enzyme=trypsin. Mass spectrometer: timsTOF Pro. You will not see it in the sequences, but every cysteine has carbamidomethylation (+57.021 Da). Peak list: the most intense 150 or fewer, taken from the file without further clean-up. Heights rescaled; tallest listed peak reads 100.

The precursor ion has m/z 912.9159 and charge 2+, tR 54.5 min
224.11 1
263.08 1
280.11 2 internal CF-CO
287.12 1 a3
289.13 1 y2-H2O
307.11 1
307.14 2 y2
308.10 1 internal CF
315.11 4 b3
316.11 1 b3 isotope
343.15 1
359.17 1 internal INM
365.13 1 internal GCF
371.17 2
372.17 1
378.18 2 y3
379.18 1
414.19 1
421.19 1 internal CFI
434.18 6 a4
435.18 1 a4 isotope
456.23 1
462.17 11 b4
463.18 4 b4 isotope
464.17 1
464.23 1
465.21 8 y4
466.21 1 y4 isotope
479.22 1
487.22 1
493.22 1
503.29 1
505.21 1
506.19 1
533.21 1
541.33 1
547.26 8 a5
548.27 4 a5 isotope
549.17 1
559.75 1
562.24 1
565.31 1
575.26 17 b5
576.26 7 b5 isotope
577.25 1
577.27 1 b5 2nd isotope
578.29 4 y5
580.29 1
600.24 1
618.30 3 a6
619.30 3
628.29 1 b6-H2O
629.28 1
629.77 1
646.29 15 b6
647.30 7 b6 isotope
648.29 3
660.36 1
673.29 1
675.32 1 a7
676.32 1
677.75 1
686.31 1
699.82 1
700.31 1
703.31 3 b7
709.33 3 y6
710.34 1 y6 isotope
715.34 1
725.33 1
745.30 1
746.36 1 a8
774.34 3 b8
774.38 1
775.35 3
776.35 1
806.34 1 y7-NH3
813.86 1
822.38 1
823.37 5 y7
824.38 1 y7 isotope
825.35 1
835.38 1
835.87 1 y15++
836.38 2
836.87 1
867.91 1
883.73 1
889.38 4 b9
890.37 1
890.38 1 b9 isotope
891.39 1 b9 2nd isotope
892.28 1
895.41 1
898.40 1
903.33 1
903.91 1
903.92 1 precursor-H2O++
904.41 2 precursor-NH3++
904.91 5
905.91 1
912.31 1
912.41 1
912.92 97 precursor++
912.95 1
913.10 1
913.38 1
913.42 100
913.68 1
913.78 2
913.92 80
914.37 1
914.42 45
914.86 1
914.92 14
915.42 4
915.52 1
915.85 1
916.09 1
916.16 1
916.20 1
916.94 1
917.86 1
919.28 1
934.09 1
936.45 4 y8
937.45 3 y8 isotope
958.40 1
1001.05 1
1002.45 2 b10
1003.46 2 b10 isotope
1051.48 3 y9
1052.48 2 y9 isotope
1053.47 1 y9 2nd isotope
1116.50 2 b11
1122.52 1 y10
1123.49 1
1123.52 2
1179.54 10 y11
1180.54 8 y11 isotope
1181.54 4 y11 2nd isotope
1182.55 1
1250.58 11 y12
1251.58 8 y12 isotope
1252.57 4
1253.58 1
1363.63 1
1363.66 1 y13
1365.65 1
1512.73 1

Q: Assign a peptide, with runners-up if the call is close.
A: PGCFIAGADINMLSACK (0.99)

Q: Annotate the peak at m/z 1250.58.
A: Peak at m/z 1250.58, assigned y12: the last 12 residues (AGADINMLSACK), charge 1+.